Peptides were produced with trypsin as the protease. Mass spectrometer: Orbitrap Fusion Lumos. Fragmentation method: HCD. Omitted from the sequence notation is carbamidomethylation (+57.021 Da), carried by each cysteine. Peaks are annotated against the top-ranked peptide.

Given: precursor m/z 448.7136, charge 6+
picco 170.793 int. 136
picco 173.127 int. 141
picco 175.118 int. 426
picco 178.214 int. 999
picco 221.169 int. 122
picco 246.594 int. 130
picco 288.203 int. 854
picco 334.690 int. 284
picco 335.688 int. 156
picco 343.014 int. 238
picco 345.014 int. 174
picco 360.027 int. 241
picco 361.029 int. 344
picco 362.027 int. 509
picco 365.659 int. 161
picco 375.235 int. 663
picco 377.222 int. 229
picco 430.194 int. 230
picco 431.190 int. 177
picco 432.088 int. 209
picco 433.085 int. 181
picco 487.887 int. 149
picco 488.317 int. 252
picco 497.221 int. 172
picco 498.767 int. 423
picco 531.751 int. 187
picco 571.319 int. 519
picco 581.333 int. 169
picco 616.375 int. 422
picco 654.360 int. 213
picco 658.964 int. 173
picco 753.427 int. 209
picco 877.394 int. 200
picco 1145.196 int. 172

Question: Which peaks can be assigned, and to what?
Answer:
ion	m/z
y1	175.118
y2	288.203
y3	375.235
y4	488.317
y5	616.375
y6	753.427
y6(2+)	377.222
y8(2+)	498.767
b4	430.194
b6(2+)	365.659
b7	877.394

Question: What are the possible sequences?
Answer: {"ADKDYHFK[GG]VDNDENEHQLSLR": "good, 90%", "ADK[GG]DYHFKVDNDENEHQLSLR": "speculative, 10%"}
The peaks do not settle the modification site.

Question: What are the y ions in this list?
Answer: y1, y2, y3, y4, y5, y6 and y8.

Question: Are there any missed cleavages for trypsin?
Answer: The sequence shows 1: after K3.

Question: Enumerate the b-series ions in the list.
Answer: b4, b6 and b7.